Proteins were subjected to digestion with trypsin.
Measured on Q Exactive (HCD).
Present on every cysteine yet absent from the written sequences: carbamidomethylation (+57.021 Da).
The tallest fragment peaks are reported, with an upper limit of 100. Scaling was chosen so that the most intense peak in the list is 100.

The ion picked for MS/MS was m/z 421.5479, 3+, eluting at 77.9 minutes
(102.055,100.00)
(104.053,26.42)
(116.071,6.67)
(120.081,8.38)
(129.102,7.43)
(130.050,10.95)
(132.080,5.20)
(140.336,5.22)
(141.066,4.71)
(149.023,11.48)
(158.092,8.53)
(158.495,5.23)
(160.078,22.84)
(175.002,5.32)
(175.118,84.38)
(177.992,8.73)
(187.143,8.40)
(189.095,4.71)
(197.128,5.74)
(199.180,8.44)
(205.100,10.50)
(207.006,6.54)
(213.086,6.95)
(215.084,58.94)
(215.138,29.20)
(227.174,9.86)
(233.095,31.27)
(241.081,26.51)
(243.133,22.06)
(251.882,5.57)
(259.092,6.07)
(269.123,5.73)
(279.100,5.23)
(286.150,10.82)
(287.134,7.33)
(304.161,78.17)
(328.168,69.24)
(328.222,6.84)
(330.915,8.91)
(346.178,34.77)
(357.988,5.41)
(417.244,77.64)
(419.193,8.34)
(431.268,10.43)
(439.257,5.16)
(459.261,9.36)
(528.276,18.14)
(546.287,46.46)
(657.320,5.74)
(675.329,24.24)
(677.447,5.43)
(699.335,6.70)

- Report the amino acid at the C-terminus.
  That is arginine (R).

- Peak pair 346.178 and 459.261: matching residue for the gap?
  The difference is 113.083, which corresponds to leucine or isoleucine (L/I), residue mass 113.084.

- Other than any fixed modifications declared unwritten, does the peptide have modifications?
  No modification to report.

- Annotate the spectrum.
  175.118: y1; 304.161: y2; 417.244: y3; 546.287: y4; 675.329: y5; 233.095: b2; 346.178: b3; 459.261: b4; 158.092: y1-NH3; 286.150: y2-H2O; 287.134: y2-NH3; 528.276: y4-H2O; 657.320: y5-H2O; 215.084: b2-H2O; 328.168: b3-H2O; 699.335: b6-H2O; 205.100: a2; 431.268: a4; 187.143: internal TL-CO; 197.128: internal TL-H2O; 199.180: internal LL-CO; 215.138: internal TL; 227.174: internal LL; 241.081: internal EE-H2O; 243.133: internal LE; 259.092: internal EE; 328.222: internal TLL; 102.055: E immonium; 104.053: M immonium

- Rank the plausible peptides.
  1. MTLLEEELER [almost certain]

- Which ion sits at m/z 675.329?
  m/z 675.329 corresponds to y5, i.e. the last 5 residues (EELER), charge 1+.

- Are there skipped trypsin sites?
  Missed sites: 0.

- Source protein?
  BMA-LEV-11, isoform e (Bma-lev-11, A0A0J9YBS9), residues 103 to 112 (shared; other genes: 1).

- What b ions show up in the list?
  b2, b3 and b4.